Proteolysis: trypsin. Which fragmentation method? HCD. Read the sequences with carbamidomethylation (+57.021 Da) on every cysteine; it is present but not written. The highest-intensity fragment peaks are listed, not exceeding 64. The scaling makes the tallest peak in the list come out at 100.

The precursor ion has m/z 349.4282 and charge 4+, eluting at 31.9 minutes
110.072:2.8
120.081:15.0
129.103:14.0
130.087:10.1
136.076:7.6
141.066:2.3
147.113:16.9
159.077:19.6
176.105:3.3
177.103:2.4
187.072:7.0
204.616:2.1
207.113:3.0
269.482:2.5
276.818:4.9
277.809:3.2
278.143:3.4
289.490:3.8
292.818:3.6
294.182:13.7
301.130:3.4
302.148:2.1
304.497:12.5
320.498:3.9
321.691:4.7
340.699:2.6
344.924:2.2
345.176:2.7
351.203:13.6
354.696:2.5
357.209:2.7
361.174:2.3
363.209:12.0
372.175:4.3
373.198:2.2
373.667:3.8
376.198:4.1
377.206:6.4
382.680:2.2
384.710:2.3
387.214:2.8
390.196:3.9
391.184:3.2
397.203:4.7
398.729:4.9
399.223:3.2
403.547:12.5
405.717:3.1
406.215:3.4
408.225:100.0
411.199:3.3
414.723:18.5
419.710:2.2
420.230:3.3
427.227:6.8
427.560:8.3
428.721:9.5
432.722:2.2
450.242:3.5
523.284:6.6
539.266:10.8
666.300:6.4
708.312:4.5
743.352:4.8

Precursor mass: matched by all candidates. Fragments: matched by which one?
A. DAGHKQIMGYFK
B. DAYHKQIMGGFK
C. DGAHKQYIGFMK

B: DAYHKQIMGGFK.

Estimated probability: 99%
Peak identities: [(110.072, "H immonium"), (120.081, "F immonium"), (129.103, "y1-H2O"), (130.087, "y1-NH3"), (136.076, "Y immonium"), (147.113, "y1"), (159.077, "a2"), (176.105, "y3²⁺"), (187.072, "b2"), (204.616, "y4²⁺"), (294.182, "y2"), (301.130, "YH internal"), (344.924, "precursor-H2O⁴⁺"), (345.176, "precursor-NH3⁴⁺"), (351.203, "y3"), (372.175, "b6²⁺"), (403.547, "y10³⁺"), (408.225, "y4"), (419.710, "b7-H2O²⁺"), (427.227, "y11³⁺"), (427.560, "y11³⁺+i"), (428.721, "b7²⁺"), (523.284, "y9²⁺"), (539.266, "y5"), (743.352, "b6")]